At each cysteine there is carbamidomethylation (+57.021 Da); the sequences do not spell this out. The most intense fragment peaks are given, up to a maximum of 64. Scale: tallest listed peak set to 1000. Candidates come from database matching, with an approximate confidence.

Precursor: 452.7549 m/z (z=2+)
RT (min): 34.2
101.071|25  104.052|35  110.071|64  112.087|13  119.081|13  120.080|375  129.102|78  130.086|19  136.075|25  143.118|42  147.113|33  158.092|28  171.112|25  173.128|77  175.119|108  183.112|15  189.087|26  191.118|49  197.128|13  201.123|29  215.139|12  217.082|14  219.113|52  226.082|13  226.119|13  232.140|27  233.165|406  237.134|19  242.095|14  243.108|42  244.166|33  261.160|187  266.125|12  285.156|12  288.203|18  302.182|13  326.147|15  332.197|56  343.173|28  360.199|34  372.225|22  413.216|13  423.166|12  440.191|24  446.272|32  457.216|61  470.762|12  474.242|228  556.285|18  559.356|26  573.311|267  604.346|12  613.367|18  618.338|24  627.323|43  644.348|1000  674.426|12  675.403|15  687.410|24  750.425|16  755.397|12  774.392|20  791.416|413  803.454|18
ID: IFAVNQGR - 0.99
Mods: none | Elemental formula: C40H65N13O11 | Share of listed intensity explained: 80% | Bond coverage: 7 of 7 | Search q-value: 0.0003 | Source protein: Fibronectin (FN1, A0A6J2CJR6) | Position in protein: 978-985 | Organism: Zalophus californianus
Peaks accounted for: 101.071 (immonium Q), 112.087 (immonium R-NH3), 120.080 (immonium F), 143.118 (internal AV-CO), 158.092 (y1-NH3), 171.112 (internal AV), 175.119 (y1), 191.118 (internal FA-CO), 219.113 (internal FA), 232.140 (y2), 233.165 (a2), 243.108 (internal NQ), 261.160 (b2), 285.156 (internal AVN), 332.197 (b3), 343.173 (y3-NH3), 360.199 (y3), 413.216 (internal AVNQ), 457.216 (y4-NH3), 474.242 (y4), 556.285 (y5-NH3), 573.311 (y5), 627.323 (y6-NH3), 644.348 (y6), 774.392 (y7-NH3), 791.416 (y7)

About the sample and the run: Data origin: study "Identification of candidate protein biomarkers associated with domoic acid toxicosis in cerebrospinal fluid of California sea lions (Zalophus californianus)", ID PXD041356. Material from Zalophus californianus was analysed. Proteomics of cerebrospinal fluid from stranded California sea lions to find candidate biomarkers of domoic acid toxicosis. Animals were grouped as acute toxicosis (n=8), chronic toxicosis (n=19) or no toxicosis (n=13), with 40 post-mortem CSF samples analysed label-free. Protease used: trypsin. Spectra were acquired on Orbitrap Fusion Lumos.